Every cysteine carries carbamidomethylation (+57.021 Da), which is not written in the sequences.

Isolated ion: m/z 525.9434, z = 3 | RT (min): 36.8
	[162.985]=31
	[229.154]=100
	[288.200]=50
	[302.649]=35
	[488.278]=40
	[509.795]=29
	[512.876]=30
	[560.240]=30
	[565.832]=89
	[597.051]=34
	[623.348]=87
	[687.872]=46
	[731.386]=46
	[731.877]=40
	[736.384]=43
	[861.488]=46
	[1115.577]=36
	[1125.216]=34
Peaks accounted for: {"288.200": "y2", "488.278": "y4", "565.832": "y9^2+", "623.348": "y10^2+", "687.872": "y11^2+", "731.386": "y12^2+", "861.488": "y7"}
Assignment: NSEDLRPYLAEIR
ID confidence: 99%
PTMs: none
Molecular formula: C68H110N20O23
Precursor error: +2.0 ppm
Explained intensity: 48%
Bonds covered: 7 of 12
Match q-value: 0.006
Precursor neutral mass: 1574.808 Da

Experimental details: The protease used was trypsin. Fragmentation was carried out by HCD, with Orbitrap Exploris 480 as the instrument.